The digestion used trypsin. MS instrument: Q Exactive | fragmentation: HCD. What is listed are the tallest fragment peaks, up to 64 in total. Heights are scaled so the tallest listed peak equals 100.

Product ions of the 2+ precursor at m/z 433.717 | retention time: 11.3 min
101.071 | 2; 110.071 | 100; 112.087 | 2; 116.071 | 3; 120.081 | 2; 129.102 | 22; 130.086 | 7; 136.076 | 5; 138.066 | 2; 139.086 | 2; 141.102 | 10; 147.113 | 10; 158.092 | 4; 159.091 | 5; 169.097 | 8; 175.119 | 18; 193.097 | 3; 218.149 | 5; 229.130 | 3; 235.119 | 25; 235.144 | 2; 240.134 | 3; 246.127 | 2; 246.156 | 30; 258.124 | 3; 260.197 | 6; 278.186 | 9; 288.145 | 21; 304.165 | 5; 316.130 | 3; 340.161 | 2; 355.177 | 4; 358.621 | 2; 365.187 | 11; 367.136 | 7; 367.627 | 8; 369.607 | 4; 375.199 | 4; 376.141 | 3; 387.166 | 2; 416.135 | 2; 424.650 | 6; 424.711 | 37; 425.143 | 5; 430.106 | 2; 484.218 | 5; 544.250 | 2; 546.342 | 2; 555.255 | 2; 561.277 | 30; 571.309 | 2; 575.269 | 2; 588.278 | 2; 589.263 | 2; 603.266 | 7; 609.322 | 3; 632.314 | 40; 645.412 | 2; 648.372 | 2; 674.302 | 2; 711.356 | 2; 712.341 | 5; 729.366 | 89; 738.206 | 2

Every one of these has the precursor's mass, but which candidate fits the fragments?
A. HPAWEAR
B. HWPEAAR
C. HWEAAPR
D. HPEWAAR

HPAWEAR, listed as A.

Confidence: 0.99
Labelled peaks: 175.119 [y1]; 246.156 [y2]; 375.199 [y3]; 561.277 [y4]; 632.314 [y5]; 729.366 [y6]; 365.187 [y6^2]; 235.119 [b2]; 158.092 [y1-17]; 229.130 [y2-17]; 544.250 [y4-17]; 711.356 [y6-18]; 712.341 [y6-17]; 288.145 [b3-18]; 603.266 [b5-18]; 674.302 [b6-18]; 424.711 [precursor-18^2]; 141.102 [internal PA-28]; 169.097 [internal PA]; 258.124 [internal AW]; 316.130 [internal WE]; 355.177 [internal PAW]; 387.166 [internal AWE]; 484.218 [internal PAWE]; 555.255 [internal PAWEA]; 110.071 [immonium H]; 112.087 [immonium R-17]; 159.091 [immonium W]